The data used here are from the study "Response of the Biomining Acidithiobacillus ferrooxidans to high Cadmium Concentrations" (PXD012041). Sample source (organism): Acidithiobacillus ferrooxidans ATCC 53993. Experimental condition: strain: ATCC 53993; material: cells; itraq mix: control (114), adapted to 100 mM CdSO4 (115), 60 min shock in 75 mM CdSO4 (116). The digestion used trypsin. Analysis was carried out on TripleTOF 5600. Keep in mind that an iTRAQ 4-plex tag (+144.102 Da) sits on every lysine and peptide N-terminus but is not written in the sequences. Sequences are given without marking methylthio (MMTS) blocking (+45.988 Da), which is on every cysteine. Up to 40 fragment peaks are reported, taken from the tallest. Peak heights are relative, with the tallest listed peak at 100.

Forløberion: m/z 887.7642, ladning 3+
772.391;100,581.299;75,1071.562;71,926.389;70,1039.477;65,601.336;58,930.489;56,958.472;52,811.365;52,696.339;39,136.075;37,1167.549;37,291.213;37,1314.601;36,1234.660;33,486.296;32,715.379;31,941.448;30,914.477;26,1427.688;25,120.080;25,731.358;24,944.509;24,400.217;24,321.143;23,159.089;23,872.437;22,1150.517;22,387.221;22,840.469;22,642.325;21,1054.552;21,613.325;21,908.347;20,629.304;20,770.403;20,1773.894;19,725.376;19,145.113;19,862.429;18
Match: ELVDNGWLYLFQIDDDGSVYR, 99%
Modified residues: only the fixed ones
Elemental formula: C119[13C]3H177N28[15N]O38
Theoretical neutral mass: 2660.2880 Da
Error: -6.5 ppm
Bonds covered: 14 of 20
Precursor neutral mass: 2660.271 Da
Order not fixed by the main ion series: E1-V3, G17-R21
Peak identities: b6 (772.391), y5 (581.299), b8 (1071.562), y8 (926.389), y9 (1039.477), b4 (601.336), a7 (930.489), b7 (958.472), y7 (811.365), y6 (696.339), imm. Y (136.075), y10 (1167.549), y11 (1314.601), b3 (486.296), b5 (715.379), b7-NH3 (941.448), y12 (1427.688), imm. F (120.080), imm. W (159.089), y10-NH3 (1150.517), b8-NH3 (1054.552)